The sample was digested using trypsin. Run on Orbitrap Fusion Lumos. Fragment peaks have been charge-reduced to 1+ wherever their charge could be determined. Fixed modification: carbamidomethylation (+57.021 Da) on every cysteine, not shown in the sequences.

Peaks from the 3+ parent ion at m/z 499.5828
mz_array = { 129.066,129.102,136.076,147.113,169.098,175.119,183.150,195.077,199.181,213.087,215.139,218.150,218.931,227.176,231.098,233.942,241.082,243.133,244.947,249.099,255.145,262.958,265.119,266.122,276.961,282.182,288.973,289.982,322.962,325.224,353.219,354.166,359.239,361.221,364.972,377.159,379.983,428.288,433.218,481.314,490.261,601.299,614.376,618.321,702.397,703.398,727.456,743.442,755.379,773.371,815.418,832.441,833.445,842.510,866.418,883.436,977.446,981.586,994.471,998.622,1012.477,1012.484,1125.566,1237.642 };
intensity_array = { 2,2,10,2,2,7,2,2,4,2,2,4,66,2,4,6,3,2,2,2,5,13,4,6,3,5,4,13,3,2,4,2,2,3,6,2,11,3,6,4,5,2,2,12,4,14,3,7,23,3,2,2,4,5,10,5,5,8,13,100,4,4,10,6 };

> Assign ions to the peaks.
175.119 is y1 +R | 361.221 is y3 +SV | 490.261 is y4 +E | 618.321 is y5 +Q | 755.379 is y6 +H | 883.436 is y7 +Q | 1012.484 is y8 +E | 1125.566 is y9 +L | 601.299 is y5-NH3 | 866.418 is y7-NH3 | 433.218 is y7-H2O++ | 994.471 is y8-H2O | 241.082 is b2-H2O | 354.166 is b3-H2O | 231.098 is a2

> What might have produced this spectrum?
EELLEQHQESVR
Estimated probability: 0.99

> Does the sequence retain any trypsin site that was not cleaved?
The peptide contains none.

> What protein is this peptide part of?
URB2 ribosome biogenesis 2 homolog (S. cerevisiae) (Urb2, E9Q7L1), residues 256 to 267.

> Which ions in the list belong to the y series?
y1, y3, y4, y5, y6, y7, y8 and y9.

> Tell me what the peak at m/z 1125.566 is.
Ion: y9. m/z: 1125.566. Corresponds to the last 9 residues (LEQHQESVR), charge 1+.